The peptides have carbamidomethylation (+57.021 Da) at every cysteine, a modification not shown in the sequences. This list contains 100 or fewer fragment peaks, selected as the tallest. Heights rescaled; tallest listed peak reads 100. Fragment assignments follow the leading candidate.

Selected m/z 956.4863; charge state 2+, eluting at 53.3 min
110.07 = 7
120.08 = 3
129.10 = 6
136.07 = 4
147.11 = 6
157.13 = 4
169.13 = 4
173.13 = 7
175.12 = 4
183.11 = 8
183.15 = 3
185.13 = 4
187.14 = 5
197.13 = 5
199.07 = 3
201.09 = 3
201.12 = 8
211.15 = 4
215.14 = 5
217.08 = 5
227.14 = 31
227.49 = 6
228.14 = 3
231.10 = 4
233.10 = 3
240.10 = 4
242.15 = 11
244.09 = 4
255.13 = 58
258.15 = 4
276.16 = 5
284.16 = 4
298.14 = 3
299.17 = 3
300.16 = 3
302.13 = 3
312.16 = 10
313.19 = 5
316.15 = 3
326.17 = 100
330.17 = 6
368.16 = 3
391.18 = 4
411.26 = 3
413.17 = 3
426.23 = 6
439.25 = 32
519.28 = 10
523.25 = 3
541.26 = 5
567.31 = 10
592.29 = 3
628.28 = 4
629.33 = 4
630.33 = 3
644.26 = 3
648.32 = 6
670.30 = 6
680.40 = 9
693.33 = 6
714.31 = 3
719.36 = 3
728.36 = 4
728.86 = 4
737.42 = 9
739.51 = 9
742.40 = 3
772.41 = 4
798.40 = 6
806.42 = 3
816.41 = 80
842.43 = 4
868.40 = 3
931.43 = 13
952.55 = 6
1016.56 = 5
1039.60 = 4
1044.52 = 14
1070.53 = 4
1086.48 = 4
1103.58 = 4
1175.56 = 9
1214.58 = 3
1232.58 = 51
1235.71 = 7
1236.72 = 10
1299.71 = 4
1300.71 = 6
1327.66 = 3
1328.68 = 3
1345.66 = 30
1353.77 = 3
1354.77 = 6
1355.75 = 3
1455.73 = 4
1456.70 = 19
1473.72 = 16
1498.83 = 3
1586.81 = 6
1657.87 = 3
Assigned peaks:
147.11: y1+ +K
276.16: y2+ +E
391.18: y3+ +D
519.28: y4+ +K
648.32: y5+ +E
719.36: y6+ +A
816.41: y7+ +P
931.43: y8+ +D
1044.52: y9+ +L
1175.56: y10+ +M
1232.58: y11+ +G
1345.66: y12+ +L
1473.72: y13+ +Q
1586.81: y14+ +I
255.13: b2+ +(+26.02)-DL
326.17: b3+ +A
439.25: b4+ +I
567.31: b5+ +Q
680.40: b6+ +L
737.42: b7+ +G
129.10: y1-H2O+
258.15: y2-H2O+
798.40: y7-H2O+
1214.58: y11-H2O+
1327.66: y12-H2O+
1456.70: y13-NH3+
728.36: y13-H2O++
227.14: a2+
411.26: a4+
157.13: int(LA-CO)
185.13: int(LA)
201.09: int(AE)
242.15: int(IQ)
298.14: int(PAE)
299.17: int(QLG)
426.23: int(PAEK)
541.26: int(PAEKD)
670.30: int(PAEKDE)
728.86: y13-H2O++ 13C
Peptide call: (+26.02)-DLAIQLGMLDPAEKDEK (confidence 0.90)
Mods: an acetaldehyde adduct on the N-terminus
Monoisotopic mass: 1910.9659 Da
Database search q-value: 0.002

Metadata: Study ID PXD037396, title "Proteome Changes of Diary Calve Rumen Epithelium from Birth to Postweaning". Origin (species): Bos taurus. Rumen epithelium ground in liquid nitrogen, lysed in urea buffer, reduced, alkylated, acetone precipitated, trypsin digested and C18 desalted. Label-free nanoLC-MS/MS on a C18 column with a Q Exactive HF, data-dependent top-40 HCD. Conditions of this sample: strain: Holstein; material: rumen epithelium. Protease for the digest: trypsin. Fragmentation by HCD; spectra measured on Q Exactive HF.